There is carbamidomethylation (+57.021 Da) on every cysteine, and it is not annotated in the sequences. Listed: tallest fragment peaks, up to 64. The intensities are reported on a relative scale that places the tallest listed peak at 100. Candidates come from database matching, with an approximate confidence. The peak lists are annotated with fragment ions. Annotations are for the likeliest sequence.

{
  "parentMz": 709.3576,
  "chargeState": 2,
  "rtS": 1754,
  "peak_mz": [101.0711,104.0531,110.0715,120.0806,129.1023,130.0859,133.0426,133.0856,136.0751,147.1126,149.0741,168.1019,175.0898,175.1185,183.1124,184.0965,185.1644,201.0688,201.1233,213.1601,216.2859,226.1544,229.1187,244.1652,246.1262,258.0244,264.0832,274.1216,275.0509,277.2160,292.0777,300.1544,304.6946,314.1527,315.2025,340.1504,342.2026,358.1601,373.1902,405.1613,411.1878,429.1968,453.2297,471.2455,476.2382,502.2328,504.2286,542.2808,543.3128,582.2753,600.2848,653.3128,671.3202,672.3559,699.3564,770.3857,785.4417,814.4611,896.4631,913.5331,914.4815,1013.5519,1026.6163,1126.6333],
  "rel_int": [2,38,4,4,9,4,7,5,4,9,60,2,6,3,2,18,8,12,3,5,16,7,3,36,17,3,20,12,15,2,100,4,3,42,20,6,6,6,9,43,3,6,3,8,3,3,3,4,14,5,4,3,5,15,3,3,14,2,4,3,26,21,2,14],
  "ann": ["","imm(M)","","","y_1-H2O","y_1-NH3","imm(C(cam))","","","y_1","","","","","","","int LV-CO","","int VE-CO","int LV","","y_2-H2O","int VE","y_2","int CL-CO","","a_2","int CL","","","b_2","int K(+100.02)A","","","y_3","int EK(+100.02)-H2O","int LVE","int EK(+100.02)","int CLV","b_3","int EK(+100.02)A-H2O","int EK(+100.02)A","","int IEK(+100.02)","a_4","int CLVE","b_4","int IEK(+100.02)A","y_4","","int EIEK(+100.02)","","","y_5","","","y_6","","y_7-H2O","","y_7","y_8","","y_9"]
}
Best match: MCLVEIEK(+100.02)APK
Confidence: 99%
Mods: succinylation on K8
Calculated mass: 1416.6993 Da
Precursor mass error: +1.0 ppm
Matched intensity: 69%
Bond coverage: 9 of 10
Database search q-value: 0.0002
Species: Mus musculus
Residues the ladder does not order: M1-C2

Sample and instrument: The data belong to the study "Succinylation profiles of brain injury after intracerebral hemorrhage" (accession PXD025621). The biological source of the sample is Mus musculus. Recorded for this sample: strain: C57BL/6; material: brain tissue; treatment: sham (saline injection); time: 3 days after surgery; extract: succinyllysine-enriched peptides. Proteolysis was carried out with trypsin. How were the spectra acquired? On Q Exactive HF, using HCD.